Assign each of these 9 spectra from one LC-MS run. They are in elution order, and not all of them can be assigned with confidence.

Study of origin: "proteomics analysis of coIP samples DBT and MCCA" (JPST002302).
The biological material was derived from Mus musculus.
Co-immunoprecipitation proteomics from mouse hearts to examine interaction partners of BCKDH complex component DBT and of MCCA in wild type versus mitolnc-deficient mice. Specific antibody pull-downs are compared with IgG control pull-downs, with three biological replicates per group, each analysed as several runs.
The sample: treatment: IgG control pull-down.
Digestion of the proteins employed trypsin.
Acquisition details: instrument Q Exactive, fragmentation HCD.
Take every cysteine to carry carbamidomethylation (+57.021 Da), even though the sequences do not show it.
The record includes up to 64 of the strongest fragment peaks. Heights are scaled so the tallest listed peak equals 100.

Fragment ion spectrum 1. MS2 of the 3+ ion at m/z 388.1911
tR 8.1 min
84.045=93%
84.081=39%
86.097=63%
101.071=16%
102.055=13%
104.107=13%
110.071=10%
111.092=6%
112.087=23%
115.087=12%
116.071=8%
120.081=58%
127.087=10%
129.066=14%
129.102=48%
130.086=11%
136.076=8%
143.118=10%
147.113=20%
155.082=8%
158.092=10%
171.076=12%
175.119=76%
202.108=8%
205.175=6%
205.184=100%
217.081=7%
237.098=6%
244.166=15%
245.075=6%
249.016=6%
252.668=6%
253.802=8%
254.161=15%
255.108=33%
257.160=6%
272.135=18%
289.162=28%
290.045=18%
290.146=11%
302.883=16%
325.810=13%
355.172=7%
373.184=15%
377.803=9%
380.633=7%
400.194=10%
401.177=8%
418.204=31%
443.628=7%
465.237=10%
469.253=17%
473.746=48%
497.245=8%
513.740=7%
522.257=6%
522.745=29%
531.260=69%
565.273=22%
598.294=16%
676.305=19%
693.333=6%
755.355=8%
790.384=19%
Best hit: TDRPQFQ[Deamidated]NR, probability 85%; else TDRPQFQN[Deamidated]R, probability 15%
Peak annotations, assuming the first: [(84.045, "immonium Q-NH3"), (101.071, "immonium Q"), (112.087, "immonium R-NH3"), (120.081, "immonium F"), (158.092, "y1-NH3"), (175.119, "y1"), (217.081, "b2"), (272.135, "y2-NH3"), (289.162, "y2"), (355.172, "b3-H2O"), (373.184, "b3"), (400.194, "y3-H2O"), (401.177, "y3-NH3"), (418.204, "y3"), (465.237, "y7-NH3(2+)"), (473.746, "y7(2+)"), (497.245, "internal DRPQ"), (522.257, "y8-H2O(2+)"), (522.745, "y8-NH3(2+)"), (531.260, "y8(2+)"), (565.273, "y4"), (598.294, "b5"), (676.305, "y5-NH3"), (693.333, "y5"), (790.384, "y6")]

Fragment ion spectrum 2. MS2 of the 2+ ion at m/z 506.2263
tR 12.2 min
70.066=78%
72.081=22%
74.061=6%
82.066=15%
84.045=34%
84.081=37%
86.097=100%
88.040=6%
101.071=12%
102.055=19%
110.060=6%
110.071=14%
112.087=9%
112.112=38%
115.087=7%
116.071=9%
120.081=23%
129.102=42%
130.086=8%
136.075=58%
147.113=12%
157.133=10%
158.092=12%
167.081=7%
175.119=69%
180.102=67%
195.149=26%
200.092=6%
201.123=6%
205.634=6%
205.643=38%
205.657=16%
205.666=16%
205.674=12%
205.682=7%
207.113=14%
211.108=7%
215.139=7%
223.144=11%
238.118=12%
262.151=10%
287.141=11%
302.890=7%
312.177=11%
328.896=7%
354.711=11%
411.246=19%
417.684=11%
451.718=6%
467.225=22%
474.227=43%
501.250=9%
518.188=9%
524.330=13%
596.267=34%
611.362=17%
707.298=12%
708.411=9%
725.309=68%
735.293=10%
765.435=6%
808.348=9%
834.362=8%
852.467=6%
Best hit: [Delta:H(2)C(2)]-LM[Oxidation]EEYER, probability 90%
Peak annotations: [(84.045, "immonium E-H2O"), (86.097, "immonium L/I"), (102.055, "immonium E"), (112.087, "immonium R-NH3"), (112.112, "a1"), (136.075, "immonium Y"), (158.092, "y1-NH3"), (175.119, "y1"), (223.144, "b2-CH4SO"), (287.141, "b2"), (467.225, "y3"), (474.227, "prec-CH4SO(2+)"), (596.267, "y4"), (707.298, "y5-H2O"), (725.309, "y5"), (808.348, "y6-CH4SO")]

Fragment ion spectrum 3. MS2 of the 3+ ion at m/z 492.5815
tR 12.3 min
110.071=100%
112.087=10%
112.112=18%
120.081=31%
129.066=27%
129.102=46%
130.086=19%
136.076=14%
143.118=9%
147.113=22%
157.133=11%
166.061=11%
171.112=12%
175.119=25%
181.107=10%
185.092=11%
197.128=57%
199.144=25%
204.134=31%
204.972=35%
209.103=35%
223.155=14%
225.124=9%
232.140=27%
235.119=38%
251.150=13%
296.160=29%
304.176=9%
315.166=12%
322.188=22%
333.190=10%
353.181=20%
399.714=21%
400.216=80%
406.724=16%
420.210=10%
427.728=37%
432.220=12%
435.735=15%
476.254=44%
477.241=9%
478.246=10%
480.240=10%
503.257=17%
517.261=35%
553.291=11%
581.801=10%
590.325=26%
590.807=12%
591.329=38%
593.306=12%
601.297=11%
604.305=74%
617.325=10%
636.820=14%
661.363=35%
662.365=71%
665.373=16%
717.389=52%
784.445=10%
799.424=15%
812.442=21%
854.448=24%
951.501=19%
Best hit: [Delta:H(2)C(2)]-ISNRPAFM[Oxidation]PSEGK, probability 80%
Peak annotations: [(112.087, "immonium R-NH3"), (112.112, "a1"), (120.081, "immonium F"), (129.102, "y1-H2O"), (130.086, "y1-NH3"), (147.113, "y1"), (199.144, "a2"), (204.134, "y2"), (315.166, "y3-H2O"), (333.190, "b6(2+)"), (406.724, "b7(2+)"), (420.210, "y4"), (480.240, "b8(2+)"), (517.261, "y5"), (665.373, "b6"), (784.445, "a7"), (812.442, "b7")]

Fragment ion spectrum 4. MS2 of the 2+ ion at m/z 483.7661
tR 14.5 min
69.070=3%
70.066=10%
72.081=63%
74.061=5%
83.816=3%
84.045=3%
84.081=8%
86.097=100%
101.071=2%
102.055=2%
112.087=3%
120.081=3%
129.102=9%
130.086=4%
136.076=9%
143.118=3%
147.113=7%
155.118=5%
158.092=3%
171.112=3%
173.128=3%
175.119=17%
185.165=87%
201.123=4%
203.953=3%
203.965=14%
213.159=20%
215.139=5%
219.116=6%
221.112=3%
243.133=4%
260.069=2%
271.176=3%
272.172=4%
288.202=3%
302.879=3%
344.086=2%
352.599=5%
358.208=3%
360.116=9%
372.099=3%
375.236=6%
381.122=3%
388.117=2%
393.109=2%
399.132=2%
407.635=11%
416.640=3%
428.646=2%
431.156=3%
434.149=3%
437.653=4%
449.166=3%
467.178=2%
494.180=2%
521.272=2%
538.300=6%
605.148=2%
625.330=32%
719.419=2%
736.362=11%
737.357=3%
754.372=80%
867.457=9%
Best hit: VIQ[Deamidated]SYSIR, probability 99%
Peak annotations: [(72.081, "immonium V"), (86.097, "immonium L/I"), (112.087, "immonium R-NH3"), (136.076, "immonium Y"), (158.092, "y1-NH3"), (173.128, "internal SI-CO"), (175.119, "y1"), (185.165, "a2"), (201.123, "internal SI"), (213.159, "b2"), (215.139, "internal IQ[Deamidated]-CO"), (243.133, "internal IQ[Deamidated]"), (271.176, "y2-NH3"), (288.202, "y2"), (358.208, "y3-NH3"), (375.236, "y3"), (467.178, "internal Q[Deamidated]SYS"), (521.272, "y4-NH3"), (538.300, "y4"), (625.330, "y5"), (736.362, "y6-H2O"), (754.372, "y6"), (867.457, "y7")]

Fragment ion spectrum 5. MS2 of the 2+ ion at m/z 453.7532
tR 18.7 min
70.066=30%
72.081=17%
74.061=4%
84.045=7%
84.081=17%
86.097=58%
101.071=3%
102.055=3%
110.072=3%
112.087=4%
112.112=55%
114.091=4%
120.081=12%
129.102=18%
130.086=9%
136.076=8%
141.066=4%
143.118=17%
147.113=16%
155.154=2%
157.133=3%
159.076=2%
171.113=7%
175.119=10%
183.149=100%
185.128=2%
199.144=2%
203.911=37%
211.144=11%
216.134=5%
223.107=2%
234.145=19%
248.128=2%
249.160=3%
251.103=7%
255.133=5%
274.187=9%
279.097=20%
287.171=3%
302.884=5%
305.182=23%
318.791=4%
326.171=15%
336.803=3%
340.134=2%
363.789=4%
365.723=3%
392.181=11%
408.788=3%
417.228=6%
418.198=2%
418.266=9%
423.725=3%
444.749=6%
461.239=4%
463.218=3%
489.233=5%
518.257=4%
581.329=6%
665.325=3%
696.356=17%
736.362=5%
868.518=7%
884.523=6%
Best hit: [Delta:H(2)C(2)]-ALDYIASK, probability 90%
Peak annotations: [(70.066, "a1"), (84.081, "immonium K-NH3"), (86.097, "immonium L/I"), (129.102, "y1-H2O"), (130.086, "y1-NH3"), (136.076, "immonium Y"), (141.066, "internal AS-H2O"), (147.113, "y1"), (157.133, "internal IA-CO"), (159.076, "internal AS"), (183.149, "a2"), (185.128, "internal IA"), (211.144, "b2"), (216.134, "y2-H2O"), (234.145, "y2"), (251.103, "internal DY-CO"), (279.097, "internal DY"), (287.171, "y3-H2O"), (305.182, "y3"), (326.171, "b3"), (392.181, "internal LDY"), (418.266, "y4"), (444.749, "prec-H2O(2+)"), (461.239, "a4"), (463.218, "internal DYIA"), (489.233, "b4"), (581.329, "y5"), (696.356, "y6")]

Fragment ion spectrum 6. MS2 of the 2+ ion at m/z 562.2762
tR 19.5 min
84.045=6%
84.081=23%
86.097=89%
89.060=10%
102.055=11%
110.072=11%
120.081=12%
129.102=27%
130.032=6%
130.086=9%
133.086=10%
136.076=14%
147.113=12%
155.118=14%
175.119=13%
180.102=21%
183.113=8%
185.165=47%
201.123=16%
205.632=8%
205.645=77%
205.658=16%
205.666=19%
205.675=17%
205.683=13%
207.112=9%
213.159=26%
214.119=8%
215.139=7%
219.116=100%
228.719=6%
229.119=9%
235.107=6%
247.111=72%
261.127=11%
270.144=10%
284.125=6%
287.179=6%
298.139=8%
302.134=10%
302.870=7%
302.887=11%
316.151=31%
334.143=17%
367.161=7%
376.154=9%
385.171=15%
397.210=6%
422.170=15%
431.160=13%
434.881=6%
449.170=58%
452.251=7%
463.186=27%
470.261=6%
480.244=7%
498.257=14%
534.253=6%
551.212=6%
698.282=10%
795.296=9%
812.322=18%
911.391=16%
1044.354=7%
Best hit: LVVNFQ[Deamidated]CDK, probability 95%
Peak annotations: [(84.081, "immonium K-NH3"), (86.097, "immonium L/I"), (120.081, "immonium F"), (129.102, "y1-H2O"), (130.086, "y1-NH3"), (147.113, "y1"), (185.165, "a2"), (213.159, "b2"), (422.170, "y3"), (551.212, "y4"), (698.282, "y5"), (795.296, "y6-NH3"), (812.322, "y6"), (911.391, "y7")]

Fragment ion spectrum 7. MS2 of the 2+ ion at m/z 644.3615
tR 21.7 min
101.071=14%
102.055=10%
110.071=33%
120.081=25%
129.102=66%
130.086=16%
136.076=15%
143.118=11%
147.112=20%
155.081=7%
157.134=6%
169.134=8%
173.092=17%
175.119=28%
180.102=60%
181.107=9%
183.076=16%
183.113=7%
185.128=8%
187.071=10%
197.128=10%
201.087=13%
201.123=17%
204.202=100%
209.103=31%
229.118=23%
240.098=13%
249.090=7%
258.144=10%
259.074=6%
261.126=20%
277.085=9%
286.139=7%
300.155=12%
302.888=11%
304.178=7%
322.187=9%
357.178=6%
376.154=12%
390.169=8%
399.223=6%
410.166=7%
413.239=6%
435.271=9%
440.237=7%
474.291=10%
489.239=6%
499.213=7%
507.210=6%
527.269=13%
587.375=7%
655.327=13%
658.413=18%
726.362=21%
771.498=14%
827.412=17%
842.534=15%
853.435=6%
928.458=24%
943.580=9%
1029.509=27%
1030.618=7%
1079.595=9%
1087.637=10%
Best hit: [Acetyl]-ASGSTALAIEVVK, probability 85%
Peak annotations: [(102.055, "immonium E"), (129.102, "y1-H2O"), (130.086, "y1-NH3"), (147.112, "y1"), (173.092, "a2"), (183.076, "b2-H2O"), (201.087, "b2"), (240.098, "b3-H2O"), (474.291, "y4"), (499.213, "b6-H2O"), (587.375, "y5"), (658.413, "y6"), (771.498, "y7"), (842.534, "y8"), (943.580, "y9"), (1030.618, "y10"), (1087.637, "y11")]

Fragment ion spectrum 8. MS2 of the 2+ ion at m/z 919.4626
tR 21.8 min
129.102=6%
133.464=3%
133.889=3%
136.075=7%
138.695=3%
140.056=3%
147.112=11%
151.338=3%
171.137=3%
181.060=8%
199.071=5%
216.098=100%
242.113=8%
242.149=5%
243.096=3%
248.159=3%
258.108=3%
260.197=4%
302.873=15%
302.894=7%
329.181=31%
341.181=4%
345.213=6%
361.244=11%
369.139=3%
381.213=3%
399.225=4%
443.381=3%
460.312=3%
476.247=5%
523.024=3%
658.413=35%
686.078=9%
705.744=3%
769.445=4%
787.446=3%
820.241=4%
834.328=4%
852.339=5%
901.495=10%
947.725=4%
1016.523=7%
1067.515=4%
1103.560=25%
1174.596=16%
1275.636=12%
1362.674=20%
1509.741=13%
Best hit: SQIFSTASDNQ[Deamidated]PTVTIK, probability 70%; else SQIFSTASDN[Deamidated]QPTVTIK, probability 30%
Peak annotations, assuming the first: [(129.102, "y1-H2O"), (147.112, "y1"), (199.071, "b2-NH3"), (216.098, "b2"), (242.149, "internal QI"), (260.197, "y2"), (329.181, "b3"), (361.244, "y3"), (399.225, "internal PTVT"), (460.312, "y4"), (476.247, "b4"), (658.413, "y6"), (769.445, "y7-H2O"), (787.446, "y7"), (901.495, "y8"), (1016.523, "y9"), (1103.560, "y10"), (1174.596, "y11"), (1275.636, "y12"), (1362.674, "y13"), (1509.741, "y14")]

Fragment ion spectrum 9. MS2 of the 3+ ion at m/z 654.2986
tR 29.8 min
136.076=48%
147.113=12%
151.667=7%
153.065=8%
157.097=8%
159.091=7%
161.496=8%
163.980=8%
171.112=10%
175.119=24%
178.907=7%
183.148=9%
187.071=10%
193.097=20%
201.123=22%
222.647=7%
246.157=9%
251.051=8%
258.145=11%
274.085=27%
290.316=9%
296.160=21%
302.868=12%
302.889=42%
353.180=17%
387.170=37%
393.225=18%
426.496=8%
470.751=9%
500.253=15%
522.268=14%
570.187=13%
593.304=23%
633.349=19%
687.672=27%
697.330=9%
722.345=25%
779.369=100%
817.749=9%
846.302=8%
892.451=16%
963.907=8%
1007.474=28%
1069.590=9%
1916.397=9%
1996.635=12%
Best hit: [Acetyl]-ACLISM[Oxidation]GYDLGEAEFAR, probability 90%
Peak annotations: [(136.076, "immonium Y"), (171.112, "internal LG"), (175.119, "y1"), (187.071, "internal GE"), (201.123, "internal IS"), (246.157, "y2"), (274.085, "b2"), (387.170, "b3"), (393.225, "y3"), (500.253, "b4"), (522.268, "y4"), (593.304, "y5"), (722.345, "y6"), (779.369, "y7"), (892.451, "y8"), (1007.474, "y9")]